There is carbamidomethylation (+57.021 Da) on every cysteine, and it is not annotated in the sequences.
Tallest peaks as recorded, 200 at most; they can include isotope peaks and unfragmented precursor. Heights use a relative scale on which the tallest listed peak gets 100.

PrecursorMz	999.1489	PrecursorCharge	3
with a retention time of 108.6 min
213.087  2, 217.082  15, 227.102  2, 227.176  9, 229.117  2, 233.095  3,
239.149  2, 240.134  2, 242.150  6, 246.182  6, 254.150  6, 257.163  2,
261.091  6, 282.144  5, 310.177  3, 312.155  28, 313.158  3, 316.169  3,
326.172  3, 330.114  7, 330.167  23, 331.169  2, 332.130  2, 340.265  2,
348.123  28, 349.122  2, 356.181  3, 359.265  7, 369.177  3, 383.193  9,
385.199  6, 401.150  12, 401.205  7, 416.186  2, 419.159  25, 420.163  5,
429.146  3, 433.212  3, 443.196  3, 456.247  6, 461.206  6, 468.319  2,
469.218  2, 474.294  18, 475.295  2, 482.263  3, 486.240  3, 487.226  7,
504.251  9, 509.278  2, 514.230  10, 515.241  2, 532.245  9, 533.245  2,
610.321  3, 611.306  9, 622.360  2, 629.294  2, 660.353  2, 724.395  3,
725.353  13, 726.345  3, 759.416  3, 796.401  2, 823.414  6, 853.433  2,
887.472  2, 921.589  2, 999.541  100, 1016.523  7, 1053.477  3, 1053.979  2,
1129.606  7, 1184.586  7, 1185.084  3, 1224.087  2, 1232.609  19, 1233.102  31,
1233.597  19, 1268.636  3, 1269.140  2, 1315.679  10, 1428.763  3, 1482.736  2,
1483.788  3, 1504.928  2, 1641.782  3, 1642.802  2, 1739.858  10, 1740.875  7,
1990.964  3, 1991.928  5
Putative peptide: LSEMAPPSSIQDAWSSTLRDYADDLVK (90%)
Modified residues: none; Formula: C130H203N33O46S; Error: -1.1 ppm; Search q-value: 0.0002
Fragment assignments:
ion	m/z
y2	246.182
int PPS	282.144
b3-H2O	312.155
b3-H2O iso1	313.158
int SEM-H2O	330.114
b3	330.167
b3 iso1	331.169
int EMA	332.130
int SEM	348.123
y3	359.265
int PPSS	369.177
int SEMA	419.159
int SEMA iso1	420.163
a4	433.212
b4-H2O	443.196
b4	461.206
y4	474.294
y4 iso1	475.295
int PPSSI	482.263
a5	504.251
b5-H2O	514.230
b5	532.245
b5 iso1	533.245
int PPSSIQ	610.321
b6	629.294
y6	660.353
b7	726.345
y7	823.414
y22-NH3++	1224.087
y22++	1232.609
y22++ iso1	1233.102
y22++ iso2	1233.597
y13	1482.736
y15	1739.858
y15 iso1	1740.875

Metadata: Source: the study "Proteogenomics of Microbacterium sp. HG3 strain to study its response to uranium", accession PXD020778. Sample: Microbacterium sp. Sample conditions: strain: HG3. Protein digestion was performed with trypsin. Acquisition was done on Q Exactive HF.